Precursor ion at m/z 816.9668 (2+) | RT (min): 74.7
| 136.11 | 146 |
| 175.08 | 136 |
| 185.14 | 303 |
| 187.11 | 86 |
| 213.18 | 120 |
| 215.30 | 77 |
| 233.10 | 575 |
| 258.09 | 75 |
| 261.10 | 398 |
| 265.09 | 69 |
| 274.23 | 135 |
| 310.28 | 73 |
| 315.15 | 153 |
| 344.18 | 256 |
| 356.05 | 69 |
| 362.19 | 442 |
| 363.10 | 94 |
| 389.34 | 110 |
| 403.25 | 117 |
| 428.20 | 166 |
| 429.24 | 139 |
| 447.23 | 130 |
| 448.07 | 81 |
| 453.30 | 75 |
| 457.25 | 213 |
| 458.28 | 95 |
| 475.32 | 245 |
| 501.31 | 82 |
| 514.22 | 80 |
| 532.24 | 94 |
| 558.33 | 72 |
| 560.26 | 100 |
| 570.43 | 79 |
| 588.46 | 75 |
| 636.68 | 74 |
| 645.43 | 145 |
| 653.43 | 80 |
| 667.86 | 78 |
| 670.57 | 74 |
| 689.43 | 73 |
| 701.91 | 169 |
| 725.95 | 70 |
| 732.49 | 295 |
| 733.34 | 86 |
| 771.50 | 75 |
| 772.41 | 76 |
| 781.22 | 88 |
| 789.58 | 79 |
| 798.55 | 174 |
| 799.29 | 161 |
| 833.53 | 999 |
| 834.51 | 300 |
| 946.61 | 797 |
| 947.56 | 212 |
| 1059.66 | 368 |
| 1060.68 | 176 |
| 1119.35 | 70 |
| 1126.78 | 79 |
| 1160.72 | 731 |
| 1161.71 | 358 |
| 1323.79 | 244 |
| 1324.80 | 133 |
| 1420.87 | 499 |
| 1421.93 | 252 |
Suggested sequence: LVPYTLITSLEEVR - confident
Molecular formula: C75H125N17O23
Intensity explained: 58%
Bond coverage: 12 of 13
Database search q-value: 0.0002
Organism: Trypanosoma brucei
Precursor neutral mass: 1631.919 Da
Order taken from the database: L1-V2
Peak annotations: immonium Y 136.11, y_1+ 175.08, a_2+ 185.14, b_2+ 213.18, y_2+ 274.23, b_3+ 310.28, y_3+ 403.25, y_4-H2O+ 514.22, y_4+ 532.24, y_5+ 645.43, y_11-H2O++ 653.43, y_12-H2O++ 701.91, y_6+ 732.49, y_6+ iso1 733.34, y_7+ 833.53, y_7+ iso1 834.51, y_8+ 946.61, y_8+ iso1 947.56, y_9+ 1059.66, y_9+ iso1 1060.68, y_10+ 1160.72, y_10+ iso1 1161.71, y_11+ 1323.79, y_11+ iso1 1324.80, y_12+ 1420.87, y_12+ iso1 1421.93

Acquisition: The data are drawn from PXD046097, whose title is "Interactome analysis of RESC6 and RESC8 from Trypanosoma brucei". This sample is of Trypanosoma brucei origin. Digestion enzyme: trypsin. The fragmentation method was HCD, and the measurements were made on Orbitrap Fusion Lumos. Fragment tolerance: 0.5 m/z.